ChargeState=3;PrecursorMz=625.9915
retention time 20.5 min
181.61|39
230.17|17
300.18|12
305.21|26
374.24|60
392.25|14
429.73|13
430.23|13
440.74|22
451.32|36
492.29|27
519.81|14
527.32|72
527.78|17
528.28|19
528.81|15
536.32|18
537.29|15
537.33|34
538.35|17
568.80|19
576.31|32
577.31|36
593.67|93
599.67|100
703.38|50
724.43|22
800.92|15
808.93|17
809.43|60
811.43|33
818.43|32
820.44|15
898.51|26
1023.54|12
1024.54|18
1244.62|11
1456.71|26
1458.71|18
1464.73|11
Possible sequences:
* [+304.2071]-S[+79.9663]PQRPSDWSK[+304.2071] (90%)
Modified residues: a TMTpro tag on the N-terminus, phosphorylation on S1 and a TMTpro tag on K10
Formula: C67[13C]14H129N18[15N]4O26P
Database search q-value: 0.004
Protein match: Telomere-associated protein RIF1 (RIF1, Q5UIP0)
Organism: Homo sapiens
Measured neutral mass: 1874.953 Da
Fragment ions: {"y1": 451.32, "y2": 538.35, "y3": 724.43, "y6": 1023.54, "b7-H3PO4++": 527.78, "whole tag": 305.21, "b7-H3PO4++ iso1": 528.28}

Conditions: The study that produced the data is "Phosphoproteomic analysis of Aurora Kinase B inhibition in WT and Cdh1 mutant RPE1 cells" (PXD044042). Biological source: Homo sapiens. Sample details: strain: RPE1; material: cells; tmt mix: wild type and Cdh1 mutant, barasertib and untreated. Peptides were generated by digestion with trypsin. Acquired on Orbitrap Eclipse with HCD.